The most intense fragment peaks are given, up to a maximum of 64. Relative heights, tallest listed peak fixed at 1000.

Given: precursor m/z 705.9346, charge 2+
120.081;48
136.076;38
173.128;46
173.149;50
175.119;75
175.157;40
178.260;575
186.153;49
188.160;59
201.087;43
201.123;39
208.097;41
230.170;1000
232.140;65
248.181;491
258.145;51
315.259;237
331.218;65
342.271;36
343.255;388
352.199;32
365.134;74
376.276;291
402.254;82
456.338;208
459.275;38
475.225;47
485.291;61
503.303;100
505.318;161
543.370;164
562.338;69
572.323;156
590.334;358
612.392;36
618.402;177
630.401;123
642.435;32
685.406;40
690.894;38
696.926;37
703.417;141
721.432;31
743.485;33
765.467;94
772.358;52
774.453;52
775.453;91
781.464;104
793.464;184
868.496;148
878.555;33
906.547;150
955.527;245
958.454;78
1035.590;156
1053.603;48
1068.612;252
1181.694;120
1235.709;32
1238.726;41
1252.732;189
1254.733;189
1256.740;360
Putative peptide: [TMT6plex]-LLSSYLEK[TMT6plex]
How sure: secure, 99%
Close rivals: none
Formula: C60[13C]8H113N11[15N]2O18; Mass error: +0.8 ppm; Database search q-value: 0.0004; Source protein: Thymidylate kinase (Dtymk, A0A8C2QBX0); Position in protein: 52-59; Measured neutral mass: 1409.855 Da; Order not fixed by the main ion series: none
Annotated peaks:
* 230.170 = tag ion
* 343.255 = b_1
* 376.276 = y_1
* 1068.612 = y_7
* 955.527 = y_6
* 315.259 = a_1
* 456.338 = b_2
* 793.464 = b_5
* 618.402 = y_3
* 543.370 = b_3
* 505.318 = y_2
* 1035.590 = b_7
* 906.547 = b_6
* 868.496 = y_5
* 630.401 = b_4
* 781.464 = y_4
* 765.467 = a_5
* 775.453 = b_5-18
* 136.076 = Imm-Y
* 696.926 = parent-18(2+)
* 612.392 = b_4-18
* 878.555 = a_6

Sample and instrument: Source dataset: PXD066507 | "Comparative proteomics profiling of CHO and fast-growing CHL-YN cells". Biological source: Cricetulus griseus. RIPA lysis, DTT/iodoacetamide, SP3 cleanup, on-bead trypsin digestion, TMT10plex labelling, pooling, basic reversed-phase fractionation into 24 fractions; nanoLC C18 90 min gradient, Orbitrap Fusion Lumos, data-dependent top-15 HCD MS2. Recorded for this sample: tmt channels: CHO-K1-IgG cells, CHL-YN-IgG cells, lung tissue (triplicates); fraction: 23. Enzymatic digestion was performed using trypsin. The peptide ions were fragmented by HCD; the mass spectrometer was Orbitrap Fusion Lumos.